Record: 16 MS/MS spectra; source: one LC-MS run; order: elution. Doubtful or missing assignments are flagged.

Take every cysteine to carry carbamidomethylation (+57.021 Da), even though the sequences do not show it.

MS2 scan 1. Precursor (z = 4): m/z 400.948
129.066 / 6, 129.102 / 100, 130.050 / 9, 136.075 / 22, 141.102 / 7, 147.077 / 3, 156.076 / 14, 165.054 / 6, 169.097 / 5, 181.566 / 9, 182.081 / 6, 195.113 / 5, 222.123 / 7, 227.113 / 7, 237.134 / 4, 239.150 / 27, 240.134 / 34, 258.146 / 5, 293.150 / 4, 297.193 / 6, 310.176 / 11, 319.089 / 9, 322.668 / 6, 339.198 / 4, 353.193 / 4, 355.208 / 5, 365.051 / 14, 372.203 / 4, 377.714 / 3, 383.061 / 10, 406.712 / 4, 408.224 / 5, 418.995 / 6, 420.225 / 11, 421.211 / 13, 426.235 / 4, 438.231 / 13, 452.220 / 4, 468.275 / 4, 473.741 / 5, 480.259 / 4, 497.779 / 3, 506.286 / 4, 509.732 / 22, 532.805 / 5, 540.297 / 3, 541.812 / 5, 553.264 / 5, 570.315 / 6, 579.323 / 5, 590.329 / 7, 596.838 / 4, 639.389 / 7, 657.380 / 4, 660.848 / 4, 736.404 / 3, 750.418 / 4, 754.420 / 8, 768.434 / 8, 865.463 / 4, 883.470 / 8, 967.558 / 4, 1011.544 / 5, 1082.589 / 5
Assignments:
- 156.076: y1
- 227.113: y2
- 355.208: y3
- 195.113: y5³⁺
- 258.146: b4²⁺
- 322.668: b5²⁺
- 372.203: b6²⁺
- 452.220: b7²⁺
- 509.732: b8²⁺
Proposed peptides: {"ARMREVCDEVKAH": "90%"}
Mods: only the fixed ones
Theoretical neutral mass: 1599.7610 Da

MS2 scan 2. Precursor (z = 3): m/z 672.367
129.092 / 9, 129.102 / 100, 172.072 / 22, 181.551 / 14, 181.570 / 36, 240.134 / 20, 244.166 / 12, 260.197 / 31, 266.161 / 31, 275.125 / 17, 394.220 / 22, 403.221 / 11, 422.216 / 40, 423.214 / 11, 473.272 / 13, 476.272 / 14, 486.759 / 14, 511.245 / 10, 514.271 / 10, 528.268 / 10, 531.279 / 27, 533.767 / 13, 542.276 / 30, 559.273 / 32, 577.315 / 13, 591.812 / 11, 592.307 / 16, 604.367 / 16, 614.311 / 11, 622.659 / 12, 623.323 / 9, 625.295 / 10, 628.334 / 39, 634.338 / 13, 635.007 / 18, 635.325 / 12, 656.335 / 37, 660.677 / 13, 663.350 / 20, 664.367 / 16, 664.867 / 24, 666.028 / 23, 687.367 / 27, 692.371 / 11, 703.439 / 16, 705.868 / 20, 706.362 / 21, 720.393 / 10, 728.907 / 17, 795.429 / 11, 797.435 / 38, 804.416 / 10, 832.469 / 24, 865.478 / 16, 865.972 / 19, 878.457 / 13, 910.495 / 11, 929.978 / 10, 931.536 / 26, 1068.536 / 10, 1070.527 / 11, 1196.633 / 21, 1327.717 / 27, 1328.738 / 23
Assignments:
- 260.197: y2
- 476.272: y4
- 604.367: y5
- 703.439: y6
- 832.469: y7
- 931.536: y8
- 1327.717: y13
- 664.367: y13²⁺
- 865.478: y16²⁺
- 577.315: y16³⁺
- 172.072: b2
- 422.216: b4
- 559.273: b5
- 687.367: b6
- 542.276: b11²⁺
- 591.812: b12²⁺
- 656.335: b13²⁺
- 705.868: b14²⁺
- 533.767: b11-NH3²⁺
- 804.416: b16-H2O²⁺
- 394.220: a4
- 531.279: a5
- 666.028: prec-H2O³⁺
- 403.221: int HHK
- 473.272: int KSEK
- 664.867: y13²⁺+i
Proposed peptides: {"GNIHHKPGGGQVEVKSEKL with an M+1 precursor": "99%"}
Mods: none
Theoretical neutral mass: 2013.0756 Da

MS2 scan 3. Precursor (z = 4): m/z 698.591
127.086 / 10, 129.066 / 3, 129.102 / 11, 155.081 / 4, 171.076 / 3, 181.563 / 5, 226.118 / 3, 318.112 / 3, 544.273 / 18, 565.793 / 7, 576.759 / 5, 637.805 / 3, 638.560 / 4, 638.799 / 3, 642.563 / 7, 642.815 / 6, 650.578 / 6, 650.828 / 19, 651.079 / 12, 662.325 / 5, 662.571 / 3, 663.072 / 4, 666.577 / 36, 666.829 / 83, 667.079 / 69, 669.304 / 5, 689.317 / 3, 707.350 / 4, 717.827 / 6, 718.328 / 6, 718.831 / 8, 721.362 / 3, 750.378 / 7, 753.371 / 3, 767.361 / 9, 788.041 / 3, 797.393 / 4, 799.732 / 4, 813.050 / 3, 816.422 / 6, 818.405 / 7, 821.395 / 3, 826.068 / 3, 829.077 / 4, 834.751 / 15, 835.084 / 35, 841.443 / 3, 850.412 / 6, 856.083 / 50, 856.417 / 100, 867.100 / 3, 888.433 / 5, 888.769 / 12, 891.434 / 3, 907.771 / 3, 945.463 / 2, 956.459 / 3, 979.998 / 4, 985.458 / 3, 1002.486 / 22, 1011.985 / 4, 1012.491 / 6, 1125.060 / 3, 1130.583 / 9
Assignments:
- 544.273: y6
- 816.422: y9
- 945.463: y10
- 1002.486: y11
- 1130.583: y12
- 565.793: y12²⁺
- 1125.060: y24²⁺
- 750.378: y24³⁺
- 818.405: y26³⁺
- 856.083: y27³⁺
- 888.433: y28³⁺
- 666.577: y28⁴⁺
- 129.066: b2
- 226.118: b3
- 689.317: b15²⁺
- 985.458: y11-NH3
- 318.112: int P(ox)GM(ox)
- 666.829: y28⁴⁺+i
- 667.079: y28⁴⁺+2i
- 856.417: y27³⁺+i
- 888.769: y28³⁺+i
Proposed peptides: {"AGPP(ox)GM(ox)P(ox)GPRGSP(ox)GPQGVKGESGKP(ox)GANGL": "25%", "another sequence or form": "75%"}

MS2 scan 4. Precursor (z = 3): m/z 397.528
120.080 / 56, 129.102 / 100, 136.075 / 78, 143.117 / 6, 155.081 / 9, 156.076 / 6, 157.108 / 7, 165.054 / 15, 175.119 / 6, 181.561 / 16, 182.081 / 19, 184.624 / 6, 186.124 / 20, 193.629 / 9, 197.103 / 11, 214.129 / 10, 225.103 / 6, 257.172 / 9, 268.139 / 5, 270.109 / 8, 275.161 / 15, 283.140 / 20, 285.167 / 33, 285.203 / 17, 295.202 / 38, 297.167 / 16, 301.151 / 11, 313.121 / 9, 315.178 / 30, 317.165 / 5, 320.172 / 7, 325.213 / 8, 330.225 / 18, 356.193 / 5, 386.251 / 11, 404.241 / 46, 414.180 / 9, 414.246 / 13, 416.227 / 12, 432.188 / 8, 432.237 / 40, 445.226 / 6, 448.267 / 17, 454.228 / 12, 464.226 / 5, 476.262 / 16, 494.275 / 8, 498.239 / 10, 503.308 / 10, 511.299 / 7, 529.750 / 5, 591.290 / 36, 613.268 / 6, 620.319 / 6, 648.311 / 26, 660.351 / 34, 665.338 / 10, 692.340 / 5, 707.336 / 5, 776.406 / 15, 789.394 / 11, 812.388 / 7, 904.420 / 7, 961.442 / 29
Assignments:
- 182.081: y1
- 313.121: y2
- 498.239: y4
- 613.268: y5
- 315.178: b3
- 414.246: b4
- 692.340: b6
- 297.167: b3-H2O
- 386.251: a4
- 136.075: Imm-Y
Proposed peptides: {"TGRVYDGKMY with an M+1 precursor": "80%", "GRVYDGKMYT with an M+1 precursor": "15%"}
Different peptides fit this precursor.

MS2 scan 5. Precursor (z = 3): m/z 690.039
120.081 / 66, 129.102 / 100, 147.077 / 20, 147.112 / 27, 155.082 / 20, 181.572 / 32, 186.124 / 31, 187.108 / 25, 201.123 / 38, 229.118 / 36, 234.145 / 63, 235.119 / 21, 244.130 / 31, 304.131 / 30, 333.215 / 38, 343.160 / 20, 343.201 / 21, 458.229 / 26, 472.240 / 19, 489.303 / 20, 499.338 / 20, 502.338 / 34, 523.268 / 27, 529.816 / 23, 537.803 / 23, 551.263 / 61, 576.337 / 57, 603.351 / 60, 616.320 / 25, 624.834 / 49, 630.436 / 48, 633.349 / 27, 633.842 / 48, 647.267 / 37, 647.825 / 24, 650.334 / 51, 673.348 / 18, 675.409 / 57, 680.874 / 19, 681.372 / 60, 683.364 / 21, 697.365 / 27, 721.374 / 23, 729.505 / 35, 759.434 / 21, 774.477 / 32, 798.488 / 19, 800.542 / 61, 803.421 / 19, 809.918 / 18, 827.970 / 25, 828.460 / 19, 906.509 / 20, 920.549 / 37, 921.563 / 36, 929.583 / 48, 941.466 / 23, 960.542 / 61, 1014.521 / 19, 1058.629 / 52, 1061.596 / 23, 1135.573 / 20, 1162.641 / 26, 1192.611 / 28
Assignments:
- 147.112: y1
- 234.145: y2
- 333.215: y3
- 489.303: y5
- 576.337: y6
- 675.409: y7
- 774.477: y8
- 960.542: y10
- 1061.596: y11
- 1162.641: y12
- 759.434: y16²⁺
- 827.970: y17²⁺
- 229.118: b2
- 343.160: b3
- 551.263: b5
- 650.334: b6
- 721.374: b7
- 647.825: b13²⁺
- 697.365: b14²⁺
- 129.102: y1-H2O
- 809.918: b17-H2O²⁺
- 201.123: a2
- 523.268: a5
- 244.130: int VSG
- 343.201: int VVSG
Proposed peptides: {"VENAHVAGKTTGEVVSGVVSK": "99%"}
Mods: none
Theoretical neutral mass: 2067.0960 Da

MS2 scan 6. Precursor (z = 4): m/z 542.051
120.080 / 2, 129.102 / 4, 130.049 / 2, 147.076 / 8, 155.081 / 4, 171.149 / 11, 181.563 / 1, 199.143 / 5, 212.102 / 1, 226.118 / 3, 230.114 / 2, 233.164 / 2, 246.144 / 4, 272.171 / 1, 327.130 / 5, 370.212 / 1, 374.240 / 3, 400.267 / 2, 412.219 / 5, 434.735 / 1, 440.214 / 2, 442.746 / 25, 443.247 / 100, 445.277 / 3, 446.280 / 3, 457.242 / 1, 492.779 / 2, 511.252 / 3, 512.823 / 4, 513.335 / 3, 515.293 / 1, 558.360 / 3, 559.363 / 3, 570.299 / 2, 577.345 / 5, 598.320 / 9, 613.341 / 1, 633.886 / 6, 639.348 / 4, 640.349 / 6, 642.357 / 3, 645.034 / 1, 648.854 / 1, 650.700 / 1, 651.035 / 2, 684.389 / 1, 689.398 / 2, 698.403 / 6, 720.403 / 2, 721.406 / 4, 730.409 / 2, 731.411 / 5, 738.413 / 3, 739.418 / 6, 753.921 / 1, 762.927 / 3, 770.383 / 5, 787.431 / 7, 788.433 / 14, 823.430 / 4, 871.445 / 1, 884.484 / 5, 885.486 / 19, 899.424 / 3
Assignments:
- 272.171: y2
- 400.267: y3
- 512.823: y8²⁺
- 577.345: y9²⁺
- 633.886: y10²⁺
- 698.403: y11²⁺
- 762.927: y12²⁺
- 650.700: y16³⁺
- 570.299: b5
- 770.383: b7
- 899.424: b8
- 689.398: y11-H2O²⁺
- 753.921: y12-H2O²⁺
- 651.035: y16³⁺+i
Proposed peptides: {"SQRPTAEELEQRNILKPR": "90%"}
Mods: none
Theoretical neutral mass: 2164.1713 Da

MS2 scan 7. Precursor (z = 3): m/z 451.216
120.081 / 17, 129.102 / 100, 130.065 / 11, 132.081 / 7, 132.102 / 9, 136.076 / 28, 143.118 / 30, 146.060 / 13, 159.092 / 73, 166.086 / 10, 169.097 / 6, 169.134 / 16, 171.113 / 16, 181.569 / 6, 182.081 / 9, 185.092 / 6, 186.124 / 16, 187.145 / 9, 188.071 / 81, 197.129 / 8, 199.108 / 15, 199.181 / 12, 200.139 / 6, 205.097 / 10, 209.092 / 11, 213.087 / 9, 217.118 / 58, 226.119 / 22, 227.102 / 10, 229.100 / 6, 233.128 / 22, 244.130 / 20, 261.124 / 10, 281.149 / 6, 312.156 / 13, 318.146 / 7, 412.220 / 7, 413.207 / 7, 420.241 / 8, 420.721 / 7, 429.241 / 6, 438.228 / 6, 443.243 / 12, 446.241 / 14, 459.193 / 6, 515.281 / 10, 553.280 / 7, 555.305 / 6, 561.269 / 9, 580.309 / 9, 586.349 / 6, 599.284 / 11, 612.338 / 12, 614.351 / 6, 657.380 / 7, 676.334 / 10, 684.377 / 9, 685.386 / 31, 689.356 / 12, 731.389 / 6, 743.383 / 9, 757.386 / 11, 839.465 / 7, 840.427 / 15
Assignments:
- 205.097: y1
- 244.130: b2
- 561.269: b5
- 689.356: b6
- 443.243: b8²⁺
- 599.284: y5-CH4SO
- 226.119: b2-H2O
- 227.102: b2-NH3
- 312.156: int PVD
- 318.146: int PYG
- 446.241: int PYGK
- 459.193: int PVDM(ox)
- 136.076: Imm-Y
- 159.092: Imm-W
Proposed peptides: {"KDPYGKPVDM(ox)W": "90%"}
Mods: oxidation on M10
Theoretical neutral mass: 1350.6278 Da

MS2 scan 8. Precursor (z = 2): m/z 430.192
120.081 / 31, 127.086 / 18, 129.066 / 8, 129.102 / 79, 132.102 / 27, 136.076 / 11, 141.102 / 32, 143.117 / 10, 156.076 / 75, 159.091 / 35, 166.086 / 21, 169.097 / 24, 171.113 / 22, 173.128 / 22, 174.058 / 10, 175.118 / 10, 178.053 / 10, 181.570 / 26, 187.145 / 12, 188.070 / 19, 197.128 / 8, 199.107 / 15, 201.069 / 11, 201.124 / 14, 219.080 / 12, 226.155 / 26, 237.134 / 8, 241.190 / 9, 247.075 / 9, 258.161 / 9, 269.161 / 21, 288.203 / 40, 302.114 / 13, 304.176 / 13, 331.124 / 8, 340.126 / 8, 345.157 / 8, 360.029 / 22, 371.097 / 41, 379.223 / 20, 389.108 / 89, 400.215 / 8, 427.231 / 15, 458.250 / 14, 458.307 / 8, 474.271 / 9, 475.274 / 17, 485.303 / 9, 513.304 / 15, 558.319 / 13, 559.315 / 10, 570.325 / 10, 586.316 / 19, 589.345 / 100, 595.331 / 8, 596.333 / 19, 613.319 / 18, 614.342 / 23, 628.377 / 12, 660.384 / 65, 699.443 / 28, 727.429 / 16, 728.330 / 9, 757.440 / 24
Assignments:
- 156.076: y1
- 269.161: y2
- 427.231: y4
- 613.319: y5
- 728.330: y6
- 247.075: b2
- 219.080: a2
- 159.091: Imm-W
Proposed peptides: {"MDWGTLH": "85%", "another sequence or form": "15%"}
Mods: none
Theoretical neutral mass: 858.3694 Da

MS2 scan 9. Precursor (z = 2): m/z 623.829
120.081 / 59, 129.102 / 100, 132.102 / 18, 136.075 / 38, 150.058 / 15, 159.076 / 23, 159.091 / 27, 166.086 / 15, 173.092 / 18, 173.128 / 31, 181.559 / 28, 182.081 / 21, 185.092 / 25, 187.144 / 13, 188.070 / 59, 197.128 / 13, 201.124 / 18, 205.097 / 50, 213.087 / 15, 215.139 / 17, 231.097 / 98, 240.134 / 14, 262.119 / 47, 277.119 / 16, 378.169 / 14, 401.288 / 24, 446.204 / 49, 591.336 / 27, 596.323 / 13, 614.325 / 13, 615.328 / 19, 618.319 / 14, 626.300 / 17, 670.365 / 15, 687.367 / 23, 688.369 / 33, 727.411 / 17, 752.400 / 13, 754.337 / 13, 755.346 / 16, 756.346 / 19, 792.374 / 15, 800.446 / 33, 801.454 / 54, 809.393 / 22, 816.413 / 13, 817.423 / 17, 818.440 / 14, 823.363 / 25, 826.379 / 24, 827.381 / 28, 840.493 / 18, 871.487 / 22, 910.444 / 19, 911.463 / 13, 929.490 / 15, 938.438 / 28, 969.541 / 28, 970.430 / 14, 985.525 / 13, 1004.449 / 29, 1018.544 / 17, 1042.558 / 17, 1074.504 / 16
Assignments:
- 205.097: y1
- 262.119: y2
- 446.204: y4
- 159.076: b2
- 687.367: b7
- 800.446: b8
- 614.325: prec-H2O²⁺
- 159.091: Imm-W
- 688.369: b7+i
- 801.454: b8+i
Proposed peptides: {"TGSALKEIPSGW with an M+1 precursor": "99%"}
Mods: none
Theoretical neutral mass: 1244.6401 Da

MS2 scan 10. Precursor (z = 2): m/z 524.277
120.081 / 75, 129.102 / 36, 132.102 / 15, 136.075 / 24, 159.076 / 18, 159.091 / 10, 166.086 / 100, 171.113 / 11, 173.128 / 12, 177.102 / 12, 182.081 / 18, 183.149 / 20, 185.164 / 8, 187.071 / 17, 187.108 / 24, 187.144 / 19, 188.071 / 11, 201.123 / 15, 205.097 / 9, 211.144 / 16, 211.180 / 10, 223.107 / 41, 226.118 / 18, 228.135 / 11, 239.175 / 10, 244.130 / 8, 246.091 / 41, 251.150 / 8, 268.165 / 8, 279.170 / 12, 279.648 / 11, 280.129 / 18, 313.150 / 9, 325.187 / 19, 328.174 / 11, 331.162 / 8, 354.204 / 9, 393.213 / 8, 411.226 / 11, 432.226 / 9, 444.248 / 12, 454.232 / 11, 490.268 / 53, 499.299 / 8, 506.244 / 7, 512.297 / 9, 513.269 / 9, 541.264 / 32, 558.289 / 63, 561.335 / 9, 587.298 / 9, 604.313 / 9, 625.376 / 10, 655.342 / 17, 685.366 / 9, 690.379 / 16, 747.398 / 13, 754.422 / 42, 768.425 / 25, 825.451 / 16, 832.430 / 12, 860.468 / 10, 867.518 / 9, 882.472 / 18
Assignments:
- 166.086: y1
- 223.107: y2
- 280.129: y3
- 393.213: y4
- 490.268: y5
- 604.313: y6
- 244.130: b2
- 331.162: b3
- 444.248: b4
- 558.289: b5
- 279.648: b5²⁺
- 655.342: b6
- 328.174: b6²⁺
- 768.425: b7
- 825.451: b8
- 882.472: b9
- 205.097: y2-H2O
- 226.118: b2-H2O
- 313.150: b3-H2O
- 541.264: b5-NH3
- 171.113: int LG
- 173.128: int SI-CO
- 183.149: int PL-CO
- 201.123: int SI
- 211.144: int PL
- 228.135: int IN
- 268.165: int PLG
- 325.187: int INP
- 120.081: Imm-F
Proposed peptides: {"DKSINPLGGF": "99%"}
Mods: none
Theoretical neutral mass: 1046.5397 Da

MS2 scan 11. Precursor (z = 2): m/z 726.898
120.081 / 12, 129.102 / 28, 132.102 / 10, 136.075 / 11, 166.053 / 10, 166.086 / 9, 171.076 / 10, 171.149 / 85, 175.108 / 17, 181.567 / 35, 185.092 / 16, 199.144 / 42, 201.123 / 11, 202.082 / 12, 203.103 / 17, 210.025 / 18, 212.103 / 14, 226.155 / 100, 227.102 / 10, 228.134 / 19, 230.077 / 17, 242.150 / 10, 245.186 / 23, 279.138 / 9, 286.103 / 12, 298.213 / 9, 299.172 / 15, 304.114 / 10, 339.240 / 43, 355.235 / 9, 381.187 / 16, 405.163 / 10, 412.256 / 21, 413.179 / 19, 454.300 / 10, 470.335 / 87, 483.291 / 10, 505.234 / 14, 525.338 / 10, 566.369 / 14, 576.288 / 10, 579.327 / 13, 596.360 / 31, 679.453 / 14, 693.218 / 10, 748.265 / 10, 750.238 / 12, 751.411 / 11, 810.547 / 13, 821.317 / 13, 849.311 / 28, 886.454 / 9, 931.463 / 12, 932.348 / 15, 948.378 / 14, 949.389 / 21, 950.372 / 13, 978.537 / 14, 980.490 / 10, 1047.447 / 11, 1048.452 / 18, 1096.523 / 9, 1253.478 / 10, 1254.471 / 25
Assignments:
- 132.102: y1
- 245.186: y2
- 810.547: y7
- 230.077: b2
- 980.490: b9
- 355.235: y3-H2O
- 454.300: y4-H2O
- 202.082: a2
Proposed peptides: {"NDPNSNPKIVQLL with an M+1 precursor": "80%", "another sequence or form": "20%"}

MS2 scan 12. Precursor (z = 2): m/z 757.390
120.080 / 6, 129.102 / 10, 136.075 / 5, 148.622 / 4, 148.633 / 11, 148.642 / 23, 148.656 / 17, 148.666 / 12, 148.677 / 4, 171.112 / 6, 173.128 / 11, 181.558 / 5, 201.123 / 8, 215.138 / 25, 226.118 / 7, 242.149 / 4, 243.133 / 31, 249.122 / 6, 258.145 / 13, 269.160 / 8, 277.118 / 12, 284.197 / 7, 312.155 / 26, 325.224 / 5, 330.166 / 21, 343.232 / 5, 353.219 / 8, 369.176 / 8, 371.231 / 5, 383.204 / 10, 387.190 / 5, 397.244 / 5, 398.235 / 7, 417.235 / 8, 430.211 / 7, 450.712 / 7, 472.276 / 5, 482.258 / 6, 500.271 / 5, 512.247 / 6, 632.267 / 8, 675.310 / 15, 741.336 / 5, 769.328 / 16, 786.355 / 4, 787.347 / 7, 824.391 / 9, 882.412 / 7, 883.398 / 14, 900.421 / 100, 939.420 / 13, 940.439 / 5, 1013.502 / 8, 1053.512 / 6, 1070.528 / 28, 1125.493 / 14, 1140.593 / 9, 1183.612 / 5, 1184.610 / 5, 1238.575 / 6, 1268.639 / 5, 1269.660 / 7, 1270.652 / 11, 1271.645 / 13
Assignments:
- 269.160: y2
- 383.204: y3
- 512.247: y4
- 675.310: y5
- 900.421: y7
- 450.712: y7²⁺
- 1013.502: y8
- 1070.528: y9
- 1183.612: y10
- 1270.652: y11
- 243.133: b2
- 330.166: b3
- 500.271: b5
- 882.412: y7-H2O
- 883.398: y7-NH3
- 312.155: b3-H2O
- 482.258: b5-H2O
- 215.138: a2
- 472.276: a5
- 171.112: int IG
- 173.128: int SI-CO
- 201.123: int SI
- 226.118: int PQ
- 258.145: int SIG
- 284.197: int IGL
- 371.231: int SIGL
- 387.190: int ESIG
- 632.267: int PQYEN
- 769.328: int PQYENH
- 136.075: Imm-Y
- 1184.610: y10+i
- 1271.645: y11+i
Proposed peptides: {"LESIGLPQYENHL with an M+1 precursor": "99%"}
Mods: none
Theoretical neutral mass: 1511.7620 Da

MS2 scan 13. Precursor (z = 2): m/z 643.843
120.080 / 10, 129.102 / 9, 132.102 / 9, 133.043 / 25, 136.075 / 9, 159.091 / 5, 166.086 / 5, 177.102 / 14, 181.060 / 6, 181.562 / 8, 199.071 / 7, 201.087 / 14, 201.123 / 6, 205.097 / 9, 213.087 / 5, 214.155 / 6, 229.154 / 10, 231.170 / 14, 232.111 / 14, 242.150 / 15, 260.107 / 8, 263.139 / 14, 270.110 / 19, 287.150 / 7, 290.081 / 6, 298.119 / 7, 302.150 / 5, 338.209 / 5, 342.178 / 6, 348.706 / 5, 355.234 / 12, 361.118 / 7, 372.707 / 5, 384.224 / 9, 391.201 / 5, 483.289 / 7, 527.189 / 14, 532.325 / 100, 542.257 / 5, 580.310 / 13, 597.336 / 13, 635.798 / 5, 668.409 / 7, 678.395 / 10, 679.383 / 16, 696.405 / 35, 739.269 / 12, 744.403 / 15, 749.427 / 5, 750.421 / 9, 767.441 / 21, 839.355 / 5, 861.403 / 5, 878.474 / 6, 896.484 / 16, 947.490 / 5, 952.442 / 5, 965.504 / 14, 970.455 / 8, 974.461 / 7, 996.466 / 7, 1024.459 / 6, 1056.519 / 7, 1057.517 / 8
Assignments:
- 132.102: y1
- 231.170: y2
- 391.201: y3
- 242.150: b2
- 355.234: b3
- 483.289: b4
- 597.336: b6
- 696.405: b7
- 767.441: b8
- 896.484: b9
- 1056.519: b10
- 338.209: b3-NH3
- 580.310: b6-NH3
- 678.395: b7-H2O
- 679.383: b7-NH3
- 749.427: b8-H2O
- 750.421: b8-NH3
- 878.474: b9-H2O
- 214.155: a2
- 668.409: a7
- 342.178: int QGGV
- 361.118: int AEC
- 133.043: Imm-C(cam)
- 1057.517: b10+i
Proposed peptides: {"QLIQGGVAECVL": "99%"}
Mods: only the fixed ones
Theoretical neutral mass: 1285.6700 Da

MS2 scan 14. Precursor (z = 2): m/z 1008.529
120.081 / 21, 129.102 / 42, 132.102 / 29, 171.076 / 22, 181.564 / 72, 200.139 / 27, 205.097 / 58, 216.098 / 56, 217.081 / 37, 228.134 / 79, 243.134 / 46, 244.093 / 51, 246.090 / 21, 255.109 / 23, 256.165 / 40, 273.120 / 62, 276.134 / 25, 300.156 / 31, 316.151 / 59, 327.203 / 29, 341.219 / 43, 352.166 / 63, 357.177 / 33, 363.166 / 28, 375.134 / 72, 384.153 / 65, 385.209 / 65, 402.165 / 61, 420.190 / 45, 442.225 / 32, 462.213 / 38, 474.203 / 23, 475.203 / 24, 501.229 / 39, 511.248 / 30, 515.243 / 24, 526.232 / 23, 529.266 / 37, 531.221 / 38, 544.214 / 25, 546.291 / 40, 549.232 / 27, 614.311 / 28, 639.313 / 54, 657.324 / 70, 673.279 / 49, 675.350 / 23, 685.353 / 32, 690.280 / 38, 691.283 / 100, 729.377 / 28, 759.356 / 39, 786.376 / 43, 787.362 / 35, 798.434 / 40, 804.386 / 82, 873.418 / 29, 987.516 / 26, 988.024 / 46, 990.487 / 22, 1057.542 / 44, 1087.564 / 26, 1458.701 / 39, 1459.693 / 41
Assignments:
- 132.102: y1
- 685.353: b6
- 798.434: b7
- 1057.542: b9
- 529.266: b9²⁺
- 1458.701: b13
- 341.219: y3-H2O
- 1459.693: b13+i
Proposed peptides: {"ALKENEICVSQGEVVQVL with an M+1 precursor": "80%", "another sequence or form": "20%"}

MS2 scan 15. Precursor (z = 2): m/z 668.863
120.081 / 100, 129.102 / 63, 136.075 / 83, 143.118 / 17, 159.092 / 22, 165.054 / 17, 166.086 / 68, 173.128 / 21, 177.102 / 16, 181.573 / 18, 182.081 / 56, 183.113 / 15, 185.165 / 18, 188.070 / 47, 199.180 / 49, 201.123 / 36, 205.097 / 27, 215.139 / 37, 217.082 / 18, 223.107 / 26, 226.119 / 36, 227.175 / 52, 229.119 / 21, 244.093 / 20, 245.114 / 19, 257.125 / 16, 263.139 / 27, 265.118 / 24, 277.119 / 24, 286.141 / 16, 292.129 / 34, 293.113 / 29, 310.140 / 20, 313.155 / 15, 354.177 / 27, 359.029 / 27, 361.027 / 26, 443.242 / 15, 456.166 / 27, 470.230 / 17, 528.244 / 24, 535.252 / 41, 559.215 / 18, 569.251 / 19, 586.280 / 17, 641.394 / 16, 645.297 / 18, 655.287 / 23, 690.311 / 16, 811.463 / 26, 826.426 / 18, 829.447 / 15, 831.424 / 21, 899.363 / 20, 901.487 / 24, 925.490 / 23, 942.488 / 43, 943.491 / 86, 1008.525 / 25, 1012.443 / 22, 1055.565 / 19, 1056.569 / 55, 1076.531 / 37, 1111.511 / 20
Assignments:
- 182.081: y1
- 942.488: b9
- 1055.565: b10
- 263.139: y2-H2O
- 183.113: b2-NH3
- 136.075: Imm-Y
- 943.491: b9+i
- 1056.569: b10+i
Proposed peptides: {"KATGIDLENIVY with an M+1 precursor": "75%", "another sequence or form": "25%"}

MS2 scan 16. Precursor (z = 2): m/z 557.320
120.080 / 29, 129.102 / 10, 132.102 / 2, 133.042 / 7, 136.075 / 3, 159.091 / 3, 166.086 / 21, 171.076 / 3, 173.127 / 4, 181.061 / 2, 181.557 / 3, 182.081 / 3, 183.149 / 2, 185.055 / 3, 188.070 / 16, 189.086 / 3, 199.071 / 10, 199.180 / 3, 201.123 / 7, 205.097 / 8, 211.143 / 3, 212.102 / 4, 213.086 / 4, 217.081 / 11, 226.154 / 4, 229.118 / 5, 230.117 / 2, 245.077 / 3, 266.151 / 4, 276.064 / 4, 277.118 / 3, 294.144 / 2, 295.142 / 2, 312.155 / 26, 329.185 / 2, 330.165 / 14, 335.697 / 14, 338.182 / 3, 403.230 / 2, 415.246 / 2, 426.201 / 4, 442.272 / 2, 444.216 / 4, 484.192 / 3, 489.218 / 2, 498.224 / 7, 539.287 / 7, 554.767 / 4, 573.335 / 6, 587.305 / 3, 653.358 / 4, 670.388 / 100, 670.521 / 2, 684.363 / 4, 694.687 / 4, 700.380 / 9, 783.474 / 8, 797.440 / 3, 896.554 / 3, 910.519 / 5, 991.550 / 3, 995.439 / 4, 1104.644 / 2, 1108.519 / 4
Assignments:
- 132.102: y1
- 403.230: y3
- 573.335: y5
- 670.388: y6
- 335.697: y6²⁺
- 783.474: y7
- 896.554: y8
- 217.081: b2
- 330.165: b3
- 229.118: y2-H2O
- 653.358: y6-NH3
- 199.071: b2-H2O
- 312.155: b3-H2O
- 189.086: a2
- 173.127: int SL-CO
- 183.149: int LP-CO
- 201.123: int SL
- 211.143: int LP
Proposed peptides: {"ESLLPGIRDL with an M+1 precursor": "99%"}
Mods: none
Theoretical neutral mass: 1111.6237 Da

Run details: Sample organism: Homo sapiens. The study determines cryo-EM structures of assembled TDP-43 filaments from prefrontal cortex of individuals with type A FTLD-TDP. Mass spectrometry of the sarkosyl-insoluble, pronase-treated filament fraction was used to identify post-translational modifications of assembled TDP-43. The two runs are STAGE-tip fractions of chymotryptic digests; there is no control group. Peptides were generated by digestion with chymotrypsin. MS/MS on Orbitrap Eclipse, fragmentation by HCD.